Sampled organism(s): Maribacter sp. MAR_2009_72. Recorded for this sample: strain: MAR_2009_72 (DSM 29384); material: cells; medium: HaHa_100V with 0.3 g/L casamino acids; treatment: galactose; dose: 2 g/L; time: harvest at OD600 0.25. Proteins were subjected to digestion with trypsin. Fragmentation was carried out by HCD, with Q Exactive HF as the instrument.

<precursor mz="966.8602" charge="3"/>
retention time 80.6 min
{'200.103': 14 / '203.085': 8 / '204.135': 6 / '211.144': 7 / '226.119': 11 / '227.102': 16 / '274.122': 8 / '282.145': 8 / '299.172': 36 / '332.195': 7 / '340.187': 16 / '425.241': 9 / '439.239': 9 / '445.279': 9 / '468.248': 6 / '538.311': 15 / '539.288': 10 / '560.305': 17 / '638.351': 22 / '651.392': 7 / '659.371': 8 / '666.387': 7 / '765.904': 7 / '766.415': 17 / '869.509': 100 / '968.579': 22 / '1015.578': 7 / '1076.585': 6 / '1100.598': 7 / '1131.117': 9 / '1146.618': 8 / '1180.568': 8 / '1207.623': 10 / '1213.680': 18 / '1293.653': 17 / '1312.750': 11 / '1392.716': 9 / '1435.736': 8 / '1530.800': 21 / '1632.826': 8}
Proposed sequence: QAVPEIPPMLVLDENGNLVPLVDLQGK, probability 0.90
Mods: none; Formula: C130H216N32O40S; Precursor mass error: +0.5 ppm; Explained intensity: 64%; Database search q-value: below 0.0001
Identified fragments: 200.10 -> b2, 204.14 -> y2, 211.14 -> internal IP, 227.10 -> internal PE, 282.15 -> b3-NH3, 299.17 -> b3, 332.20 -> y3, 340.19 -> internal PEI, 425.24 -> internal PLVD, 439.24 -> internal IPPM, 445.28 -> y4, 538.31 -> internal PPMLV, 560.31 -> y5, 638.35 -> b6, 651.39 -> internal PPMLVL, 659.37 -> y6, 666.39 -> internal PLVDLQ, 869.51 -> y8, 968.58 -> y9, 1076.59 -> b10, 1131.12 -> y21²⁺